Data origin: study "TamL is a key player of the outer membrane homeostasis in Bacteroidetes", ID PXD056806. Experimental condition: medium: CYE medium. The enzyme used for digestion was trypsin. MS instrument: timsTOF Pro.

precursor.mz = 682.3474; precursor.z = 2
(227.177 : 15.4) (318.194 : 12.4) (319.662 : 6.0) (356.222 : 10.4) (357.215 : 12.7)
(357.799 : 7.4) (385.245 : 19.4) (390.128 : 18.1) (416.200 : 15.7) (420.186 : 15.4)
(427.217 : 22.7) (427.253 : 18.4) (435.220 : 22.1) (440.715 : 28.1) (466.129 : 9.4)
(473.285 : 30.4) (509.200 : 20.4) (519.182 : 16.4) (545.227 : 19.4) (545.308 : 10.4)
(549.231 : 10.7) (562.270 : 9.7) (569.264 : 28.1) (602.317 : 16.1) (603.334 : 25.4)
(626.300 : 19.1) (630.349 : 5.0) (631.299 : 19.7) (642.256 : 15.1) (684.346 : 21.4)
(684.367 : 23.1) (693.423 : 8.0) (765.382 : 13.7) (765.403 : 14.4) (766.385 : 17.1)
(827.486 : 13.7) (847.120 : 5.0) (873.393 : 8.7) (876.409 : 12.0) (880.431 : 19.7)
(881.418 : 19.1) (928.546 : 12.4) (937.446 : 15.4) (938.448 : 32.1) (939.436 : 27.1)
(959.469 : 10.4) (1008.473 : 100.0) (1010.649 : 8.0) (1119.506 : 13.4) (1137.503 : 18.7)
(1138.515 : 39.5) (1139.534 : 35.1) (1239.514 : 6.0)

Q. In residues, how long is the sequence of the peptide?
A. It has 12 residues.

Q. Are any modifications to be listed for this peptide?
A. No modification to report.

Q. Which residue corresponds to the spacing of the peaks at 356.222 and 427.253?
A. Gap of 71.031 observed, consistent with residue mass 71.037 for alanine (A).

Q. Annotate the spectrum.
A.
227.177: b2
356.222: b3
427.253: b4
440.715: y7 2+
473.285: y4
569.264: y10 2+
602.317: y5
765.382: y6
873.393: b8-H2O
880.431: y7
937.446: y8
1008.473: y9
1119.506: y10-H2O
1137.503: y10

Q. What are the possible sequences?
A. LLEAGDYEGLQR - near certain

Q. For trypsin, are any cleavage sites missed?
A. None were missed.